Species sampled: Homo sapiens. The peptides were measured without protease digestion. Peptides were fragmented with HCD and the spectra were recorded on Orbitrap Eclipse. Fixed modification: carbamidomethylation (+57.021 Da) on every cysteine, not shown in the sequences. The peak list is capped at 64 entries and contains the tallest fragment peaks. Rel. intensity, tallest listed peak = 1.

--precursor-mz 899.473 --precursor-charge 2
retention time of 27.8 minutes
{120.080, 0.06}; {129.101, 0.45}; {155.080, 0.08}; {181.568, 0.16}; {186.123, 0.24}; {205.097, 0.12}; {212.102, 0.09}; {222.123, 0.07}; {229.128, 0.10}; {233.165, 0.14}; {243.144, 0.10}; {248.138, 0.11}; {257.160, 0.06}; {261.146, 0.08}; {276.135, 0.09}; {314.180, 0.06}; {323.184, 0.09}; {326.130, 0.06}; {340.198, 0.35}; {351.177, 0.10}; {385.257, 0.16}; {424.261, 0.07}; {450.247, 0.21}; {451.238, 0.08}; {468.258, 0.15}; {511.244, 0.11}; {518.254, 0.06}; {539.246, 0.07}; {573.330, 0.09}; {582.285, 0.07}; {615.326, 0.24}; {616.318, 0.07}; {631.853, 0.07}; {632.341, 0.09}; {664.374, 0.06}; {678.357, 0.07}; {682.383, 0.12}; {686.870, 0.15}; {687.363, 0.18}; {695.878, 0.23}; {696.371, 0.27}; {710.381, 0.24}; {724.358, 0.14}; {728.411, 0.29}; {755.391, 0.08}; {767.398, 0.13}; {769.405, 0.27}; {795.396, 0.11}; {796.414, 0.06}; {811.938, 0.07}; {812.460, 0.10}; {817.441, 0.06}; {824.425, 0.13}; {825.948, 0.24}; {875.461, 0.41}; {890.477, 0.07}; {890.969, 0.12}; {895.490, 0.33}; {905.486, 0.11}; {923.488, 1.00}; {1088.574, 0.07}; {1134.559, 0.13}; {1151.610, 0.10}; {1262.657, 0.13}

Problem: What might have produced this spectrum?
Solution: KAGKGMHGGVPGGKQFIE, 0.99

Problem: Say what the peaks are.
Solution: b10 = 923.488 | y8 = 875.461 | int(PGGK) = 340.198 | a10 = 895.490 | b16(2+) = 769.405 | b17(2+) = 825.948 | int(PGGKQF) = 615.326 | int(GK) = 186.123 | b7 = 710.381 | b15(2+) = 695.878 | b15-17(2+) = 687.363 | b4 = 385.257 | b15-18(2+) = 686.870 | int(PGGKQ) = 468.258 | b9 = 824.425 | b8 = 767.398 | b14 = 1262.657 | parent-17(2+) = 890.969 | a7 = 682.383 | int(QF-28) = 248.138 | b10-18 = 905.486 | int(GKG) = 243.144 | int(HGGV) = 351.177 | int(PGG) = 212.102 | int(QF) = 276.135 | int(PG) = 155.080 | y2 = 261.146 | b5-18 = 424.261 | y11 = 1088.574 | parent-18(2+) = 890.477 | b14(2+) = 631.853 | b17-17(2+) = 817.441 | b3 = 257.160 | y4-18 = 518.254 | y5 = 664.374 | F immonium = 120.080 | int(GMH) = 326.130 | int(GKQ) = 314.180

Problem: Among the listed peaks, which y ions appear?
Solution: y2, y5, y8 and y11.

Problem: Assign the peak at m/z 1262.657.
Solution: The peak at m/z 1262.657 comes from b14, that is, the first 14 residues (KAGKGMHGGVPGGK), charge 1+.